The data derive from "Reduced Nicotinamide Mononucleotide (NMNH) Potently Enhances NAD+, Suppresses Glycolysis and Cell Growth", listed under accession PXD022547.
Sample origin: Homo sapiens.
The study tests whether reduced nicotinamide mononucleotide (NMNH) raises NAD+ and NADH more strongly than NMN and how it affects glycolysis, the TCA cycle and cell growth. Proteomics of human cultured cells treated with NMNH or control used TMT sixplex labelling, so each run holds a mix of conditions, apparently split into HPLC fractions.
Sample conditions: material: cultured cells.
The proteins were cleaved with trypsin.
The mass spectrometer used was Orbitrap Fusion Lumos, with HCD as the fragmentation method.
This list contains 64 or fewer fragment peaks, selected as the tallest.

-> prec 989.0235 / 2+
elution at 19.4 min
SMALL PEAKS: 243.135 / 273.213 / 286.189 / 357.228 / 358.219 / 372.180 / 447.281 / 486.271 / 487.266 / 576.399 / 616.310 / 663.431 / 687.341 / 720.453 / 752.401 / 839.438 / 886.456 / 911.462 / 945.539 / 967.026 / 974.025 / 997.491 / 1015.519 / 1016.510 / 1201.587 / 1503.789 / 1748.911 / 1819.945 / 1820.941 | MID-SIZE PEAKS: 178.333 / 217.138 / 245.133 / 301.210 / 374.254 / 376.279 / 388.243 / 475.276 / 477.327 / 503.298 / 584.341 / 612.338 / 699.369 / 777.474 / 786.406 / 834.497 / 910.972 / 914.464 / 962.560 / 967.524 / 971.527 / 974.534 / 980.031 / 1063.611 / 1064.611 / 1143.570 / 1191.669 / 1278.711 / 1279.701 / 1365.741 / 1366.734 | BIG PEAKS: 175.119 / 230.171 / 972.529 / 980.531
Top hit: (+229.16)-ASSHSSQTQGGGSVTK(+229.16), confident, 99%
Modified residues: a TMT 6/10/11-plex tag on the N-terminus and a TMT 6/10/11-plex tag on K16
Error: -0.2 ppm
Matched intensity: 60%
Bonds covered: 15 of 15
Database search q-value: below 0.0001
Protein: Prelamin-A/C (LMNA, P02545)
Species: Homo sapiens
Peak annotations: y1 376.279 | y2 477.327 | y3 576.399 | y4 663.431 | y5 720.453 | y6 777.474 | y7 834.497 | y8 962.560 | y9 1063.611 | y10 1191.669 | y11 1278.711 | y12 1365.741 | b1 301.210 | b2 388.243 | b3 475.276 | b4 612.338 | b5 699.369 | b6 786.406 | b7 914.464 | b8 1015.519 | b9 1143.570 | y8-NH3 945.539 | b8-H2O 997.491 | a1 273.213 | a3 447.281 | a4 584.341 | parent-H2O^2 980.031 | parent-NH3^2 980.531 | cleaved tag 230.171 | y9 M+1 1064.611 | y12 M+1 1366.734